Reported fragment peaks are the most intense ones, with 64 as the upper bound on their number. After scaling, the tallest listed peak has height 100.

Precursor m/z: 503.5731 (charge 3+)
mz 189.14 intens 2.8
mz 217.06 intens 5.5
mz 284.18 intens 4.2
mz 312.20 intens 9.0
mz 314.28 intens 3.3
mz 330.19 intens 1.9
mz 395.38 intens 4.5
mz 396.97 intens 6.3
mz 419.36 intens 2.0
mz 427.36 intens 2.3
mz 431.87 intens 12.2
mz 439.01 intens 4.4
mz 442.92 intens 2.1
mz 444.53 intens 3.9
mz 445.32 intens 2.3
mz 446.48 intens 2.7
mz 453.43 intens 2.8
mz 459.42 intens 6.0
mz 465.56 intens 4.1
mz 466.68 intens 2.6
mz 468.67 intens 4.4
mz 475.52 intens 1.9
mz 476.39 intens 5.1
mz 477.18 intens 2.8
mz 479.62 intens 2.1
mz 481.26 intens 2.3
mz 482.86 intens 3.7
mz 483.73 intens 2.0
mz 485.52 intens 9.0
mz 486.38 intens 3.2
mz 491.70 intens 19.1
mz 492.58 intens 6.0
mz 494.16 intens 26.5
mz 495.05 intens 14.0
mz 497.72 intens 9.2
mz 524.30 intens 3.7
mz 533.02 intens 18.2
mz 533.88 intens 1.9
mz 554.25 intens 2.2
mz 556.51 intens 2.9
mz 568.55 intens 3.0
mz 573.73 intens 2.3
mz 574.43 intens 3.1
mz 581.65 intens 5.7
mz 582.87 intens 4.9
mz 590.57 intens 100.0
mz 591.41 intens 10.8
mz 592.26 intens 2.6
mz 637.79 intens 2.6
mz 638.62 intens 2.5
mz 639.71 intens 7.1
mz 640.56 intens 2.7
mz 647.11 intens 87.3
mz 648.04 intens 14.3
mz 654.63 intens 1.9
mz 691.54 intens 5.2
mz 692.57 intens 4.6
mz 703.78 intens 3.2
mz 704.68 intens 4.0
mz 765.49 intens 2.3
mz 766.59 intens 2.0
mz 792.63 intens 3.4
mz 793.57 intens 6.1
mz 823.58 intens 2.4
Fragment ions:
419.36	y3 +PM[Oxidation]R
476.39	y4 +G
533.02	y9 2+
590.57	y10 2+ +D
647.11	y11 2+ +I
431.87	y11 3+
217.06	b2 +DT
330.19	b3 +I
312.20	b3-H2O
497.72	parent-H2O 3+
Proposed peptides:
- DTIDFKPDTGPM[Oxidation]R (high)
Mods: oxidation on M12
Formula: C64H101N17O23S
Calculated monoisotopic mass: 1507.6977 Da
Precursor error: -0.1 ppm
Share of listed intensity explained: 49%
Cleavages seen: 5 of 12
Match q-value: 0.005
Observed mass: 1507.697 Da
Order not fixed by the main ion series: D1-T2, F5-T9, P11-R13

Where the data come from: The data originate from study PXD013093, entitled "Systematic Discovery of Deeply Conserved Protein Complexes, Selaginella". The sample was taken from Selaginella moellendorffii. Sample details: run type: fraction series; material: green tissue; extract: native protein extract, size exclusion chromatography; fraction: SEC fraction 05. Digestion: trypsin. The mass spectrometer used for acquisition was Orbitrap Fusion Lumos. Expect fragment mass errors of up to 0.5 m/z.